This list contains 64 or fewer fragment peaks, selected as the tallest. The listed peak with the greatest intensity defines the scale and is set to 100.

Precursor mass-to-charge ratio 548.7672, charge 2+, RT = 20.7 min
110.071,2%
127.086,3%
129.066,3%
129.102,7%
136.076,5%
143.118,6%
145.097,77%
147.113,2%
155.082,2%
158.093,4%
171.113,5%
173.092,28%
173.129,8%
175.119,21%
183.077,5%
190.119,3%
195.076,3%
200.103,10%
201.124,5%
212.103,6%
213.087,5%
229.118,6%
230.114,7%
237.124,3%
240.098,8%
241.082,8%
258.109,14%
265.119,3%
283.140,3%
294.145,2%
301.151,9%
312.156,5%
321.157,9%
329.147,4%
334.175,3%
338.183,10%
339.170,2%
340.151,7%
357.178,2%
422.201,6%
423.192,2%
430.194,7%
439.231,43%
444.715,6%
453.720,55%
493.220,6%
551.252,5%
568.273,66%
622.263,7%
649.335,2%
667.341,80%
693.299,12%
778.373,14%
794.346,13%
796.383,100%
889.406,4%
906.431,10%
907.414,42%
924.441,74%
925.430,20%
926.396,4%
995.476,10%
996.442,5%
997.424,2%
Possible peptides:
* TAQEVETYR - 0.99
Precursor mass error: +0.2 ppm
Share of listed intensity explained: 82%
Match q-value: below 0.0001
Protein match: Probable ATP-dependent RNA helicase DDX5 (DDX5, P17844)
Location: 69-77
Organism: Homo sapiens
Measured neutral mass: 1095.520 Da
Assigned peaks: [(136.08, "immonium Y"), (145.10, "a2"), (155.08, "b2-H2O"), (158.09, "y1-NH3"), (173.09, "b2"), (175.12, "y1"), (200.10, "internal-AQ"), (201.12, "internal-EV-CO"), (229.12, "internal-EV"), (230.11, "internal-QE-CO"), (237.12, "internal-TY-CO"), (240.10, "internal-QE-H2O"), (258.11, "internal-QE"), (265.12, "internal-TY"), (283.14, "b3-H2O"), (301.15, "b3"), (321.16, "y2-NH3"), (329.15, "internal-AQE"), (334.18, "y5 2+"), (338.18, "y2"), (357.18, "internal-QEV"), (422.20, "y3-NH3"), (430.19, "b4"), (439.23, "y3"), (453.72, "y7-H2O 2+"), (551.25, "y4-NH3"), (568.27, "y4"), (649.34, "y5-H2O"), (667.34, "y5"), (778.37, "y6-H2O"), (796.38, "y6"), (906.43, "y7-H2O"), (907.41, "y7-NH3"), (924.44, "y7"), (995.48, "y8")]

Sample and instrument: Species: Homo sapiens. Sample conditions: strain: HEK293T; material: cells; genotype: control vector; treatment: control (empty vector); extract: anti-Flag immunoprecipitation. Peptides were generated by digestion with trypsin. The peptide ions were fragmented by HCD; the mass spectrometer was Orbitrap Fusion Lumos.